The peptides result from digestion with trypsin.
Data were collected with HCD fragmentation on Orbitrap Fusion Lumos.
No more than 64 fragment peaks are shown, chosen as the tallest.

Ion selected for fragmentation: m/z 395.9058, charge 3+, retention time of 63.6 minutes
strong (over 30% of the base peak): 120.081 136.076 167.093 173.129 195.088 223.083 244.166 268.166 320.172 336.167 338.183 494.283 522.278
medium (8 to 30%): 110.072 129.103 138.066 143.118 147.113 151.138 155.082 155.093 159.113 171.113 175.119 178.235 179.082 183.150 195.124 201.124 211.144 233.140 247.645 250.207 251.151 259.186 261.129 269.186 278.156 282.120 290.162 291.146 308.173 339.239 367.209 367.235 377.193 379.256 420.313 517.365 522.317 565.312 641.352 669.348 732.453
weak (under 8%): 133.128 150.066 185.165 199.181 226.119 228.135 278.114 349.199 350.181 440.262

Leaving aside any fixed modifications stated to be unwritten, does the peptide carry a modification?
The answer is yes: a heavy SILAC label on R2 and a SILAC label on K10.

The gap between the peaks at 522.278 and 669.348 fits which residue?
The match is phenylalanine (F): gap 147.070, residue mass 147.068.

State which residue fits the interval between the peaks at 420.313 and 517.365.
A gap of 97.052 fits proline (P), residue mass 97.053.

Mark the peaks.
120.081 (imm(F)), 522.278 (b4), 494.283 (a4), 261.129 (b2-NH3), 517.365 (y5), 641.352 (a5), 278.156 (b2), 420.313 (y4), 151.138 (y1), 250.207 (y2), 259.186 (y5++), 669.348 (b5), 133.128 (y1-H2O)

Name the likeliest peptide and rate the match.
DR(+6)PFFPGLVK(+4)
Match confidence: 0.99

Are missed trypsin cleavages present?
No, none.

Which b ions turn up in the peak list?
b2, b4 and b5.

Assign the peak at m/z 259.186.
m/z 259.186 is assigned as y5++, that is, the last 5 residues (PGLVK), charge 2+.